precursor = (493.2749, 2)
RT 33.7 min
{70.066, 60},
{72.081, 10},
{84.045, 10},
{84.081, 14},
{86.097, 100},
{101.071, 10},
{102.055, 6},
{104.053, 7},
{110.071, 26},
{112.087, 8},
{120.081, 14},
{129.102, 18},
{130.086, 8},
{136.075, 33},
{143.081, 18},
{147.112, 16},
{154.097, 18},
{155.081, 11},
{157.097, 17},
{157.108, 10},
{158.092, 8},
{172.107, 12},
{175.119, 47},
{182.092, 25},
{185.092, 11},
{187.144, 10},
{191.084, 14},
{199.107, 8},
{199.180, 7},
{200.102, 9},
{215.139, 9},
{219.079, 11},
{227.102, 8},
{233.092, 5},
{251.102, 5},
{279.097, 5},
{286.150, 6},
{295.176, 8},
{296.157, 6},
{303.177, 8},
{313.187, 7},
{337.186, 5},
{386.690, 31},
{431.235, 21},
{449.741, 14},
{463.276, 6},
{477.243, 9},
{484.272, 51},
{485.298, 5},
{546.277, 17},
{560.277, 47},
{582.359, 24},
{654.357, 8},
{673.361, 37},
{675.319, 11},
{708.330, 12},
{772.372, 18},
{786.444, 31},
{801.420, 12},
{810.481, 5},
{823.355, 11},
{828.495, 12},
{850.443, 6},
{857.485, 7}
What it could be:
  QALLEQQR - secure, 99%
Theoretical neutral mass: 984.5352 Da
Mass error: +0.0 ppm
Intensity explained: 46%
Backbone bonds with an ion: 7 of 7
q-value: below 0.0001
From protein: Intersectin-1 (Itsn1, Q9Z0R4)
Organism: Mus musculus
Measured neutral mass: 984.535 Da
Order not fixed by the main ion series: none
Peak identities: imm(E-H2O) at 84.045, imm(L/I) at 86.097, a1+ at 101.071, imm(E) at 102.055, imm(R-NH3) at 112.087, y1-H2O+ at 157.108, y1-NH3+ at 158.092, a2+ at 172.107, y1+ at 175.119, b2-H2O+ at 182.092, b2+ at 200.102, y2-NH3+ at 286.150, b3-H2O+ at 295.176, b3-NH3+ at 296.157, y2+ at 303.177, b3+ at 313.187, y5++ at 337.186, y3+ at 431.235, precursor-H2O++ at 484.272, y4+ at 560.277, y5+ at 673.361, y6+ at 786.444, y7+ at 857.485

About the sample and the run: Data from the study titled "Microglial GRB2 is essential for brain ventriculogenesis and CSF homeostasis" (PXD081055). Derived from Mus musculus. Sample conditions: material: whole brain; genotype: microglia-specific Grb2 knockout (Cx3cr1-Cre Grb2 fl/fl); health: hydrocephalus. Proteins were subjected to digestion with trypsin. Fragment spectra were generated by HCD and measured on Q Exactive Plus.